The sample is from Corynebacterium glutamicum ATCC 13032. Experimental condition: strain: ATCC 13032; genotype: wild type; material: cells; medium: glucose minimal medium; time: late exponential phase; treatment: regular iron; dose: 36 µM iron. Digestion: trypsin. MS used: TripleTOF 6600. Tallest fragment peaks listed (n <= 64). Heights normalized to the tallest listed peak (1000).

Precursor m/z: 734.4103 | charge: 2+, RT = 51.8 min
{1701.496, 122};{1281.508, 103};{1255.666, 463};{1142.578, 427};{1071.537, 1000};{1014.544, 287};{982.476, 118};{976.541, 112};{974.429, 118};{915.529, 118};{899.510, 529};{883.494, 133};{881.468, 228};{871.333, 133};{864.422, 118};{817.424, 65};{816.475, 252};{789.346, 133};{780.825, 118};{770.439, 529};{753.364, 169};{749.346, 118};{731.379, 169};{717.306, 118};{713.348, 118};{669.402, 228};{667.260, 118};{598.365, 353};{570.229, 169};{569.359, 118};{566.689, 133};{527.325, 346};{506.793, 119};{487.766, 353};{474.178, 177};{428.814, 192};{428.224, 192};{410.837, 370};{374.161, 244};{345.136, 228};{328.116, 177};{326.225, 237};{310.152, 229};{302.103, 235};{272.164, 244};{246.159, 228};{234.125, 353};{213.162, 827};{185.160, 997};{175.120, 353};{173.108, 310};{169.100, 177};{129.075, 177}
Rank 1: VILAGDETAAPAIAR
Probability: 99%
Monoisotopic mass: 1466.8093 Da; Error: -2.2 ppm; Cleavages seen: 10 of 14; Taxon: Corynebacterium glutamicum; Stretches of unproven order: V1-I2, G5-D6, P11-I13
Ion assignments:
{1701.496, 122} <unassigned>;{1281.508, 103} <unassigned>;{1255.666, 463} <y13>;{1142.578, 427} <y12>;{1071.537, 1000} <y11>;{1014.544, 287} <unassigned>;{982.476, 118} <unassigned>;{976.541, 112} <unassigned>;{974.429, 118} <unassigned>;{915.529, 118} <unassigned>;{899.510, 529} <y9>;{883.494, 133} <unassigned>;{881.468, 228} <y9-18>;{871.333, 133} <unassigned>;{864.422, 118} <unassigned>;{817.424, 65} <unassigned>;{816.475, 252} <unassigned>;{789.346, 133} <unassigned>;{780.825, 118} <unassigned>;{770.439, 529} <y8>;{753.364, 169} <unassigned>;{749.346, 118} <unassigned>;{731.379, 169} <unassigned>;{717.306, 118} <unassigned>;{713.348, 118} <unassigned>;{669.402, 228} <y7>;{667.260, 118} <unassigned>;{598.365, 353} <y6>;{570.229, 169} <unassigned>;{569.359, 118} <unassigned>;{566.689, 133} <unassigned>;{527.325, 346} <y5>;{506.793, 119} <unassigned>;{487.766, 353} <unassigned>;{474.178, 177} <unassigned>;{428.814, 192} <unassigned>;{428.224, 192} <unassigned>;{410.837, 370} <unassigned>;{374.161, 244} <unassigned>;{345.136, 228} <unassigned>;{328.116, 177} <unassigned>;{326.225, 237} <unassigned>;{310.152, 229} <unassigned>;{302.103, 235} <unassigned>;{272.164, 244} <unassigned>;{246.159, 228} <y2>;{234.125, 353} <unassigned>;{213.162, 827} <b2>;{185.160, 997} <unassigned>;{175.120, 353} <y1>;{173.108, 310} <unassigned>;{169.100, 177} <unassigned>;{129.075, 177} <unassigned>